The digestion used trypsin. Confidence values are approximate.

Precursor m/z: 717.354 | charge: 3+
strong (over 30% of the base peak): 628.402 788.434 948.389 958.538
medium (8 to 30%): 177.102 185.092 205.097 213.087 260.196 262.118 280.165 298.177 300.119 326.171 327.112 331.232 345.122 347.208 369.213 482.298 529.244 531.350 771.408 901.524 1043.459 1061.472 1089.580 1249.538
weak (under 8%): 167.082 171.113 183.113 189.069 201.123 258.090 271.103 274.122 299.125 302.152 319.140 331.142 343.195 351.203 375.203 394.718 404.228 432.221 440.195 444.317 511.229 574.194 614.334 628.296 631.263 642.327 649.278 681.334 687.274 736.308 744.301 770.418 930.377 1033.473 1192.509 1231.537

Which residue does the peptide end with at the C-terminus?
K = lysine.

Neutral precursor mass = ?
2149.040 Da, where the mass equals 3 times (m/z − 1.00728).

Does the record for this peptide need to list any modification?
Yes, the peptide bears carbamidomethylation on C7 and carbamidomethylation on C15.

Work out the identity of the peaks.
{"260.196": "y2", "331.232": "y3", "444.317": "y4", "531.350": "y5", "628.402": "y6", "788.434": "y7", "394.718": "y7++", "901.524": "y8", "958.538": "y9", "1089.580": "y10", "205.097": "b2", "262.118": "b3", "375.203": "b4", "432.221": "b5", "649.278": "b7", "736.308": "b8", "948.389": "b10", "1061.472": "b11", "1192.509": "b12", "1249.538": "b13", "770.418": "y7-H2O", "771.408": "y7-NH3", "631.263": "b7-H2O", "930.377": "b10-H2O", "1043.459": "b11-H2O", "177.102": "a2", "347.208": "a4", "404.228": "a5", "1033.473": "a11", "167.082": "int SP-H2O", "171.113": "int GL", "183.113": "int SI-H2O", "185.092": "int SP", "189.069": "int MG", "201.123": "int SI", "213.087": "int PD", "258.090": "int C(cam)P", "274.122": "int IC(cam)", "280.165": "int PSI-H2O", "298.177": "int PSI", "300.119": "int SPD", "302.152": "int IMG", "326.171": "int PDI", "327.112": "int C(cam)SP-H2O", "331.142": "int GIC(cam)", "345.122": "int C(cam)SP", "369.213": "int PSIA", "482.298": "int PSIAI"}

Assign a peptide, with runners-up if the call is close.
1. GFGLGGC(cam)SPDIMGIC(cam)PSIAIK	0.99

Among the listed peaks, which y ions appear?
y2, y3, y4, y5, y6, y7, y8, y9 and y10.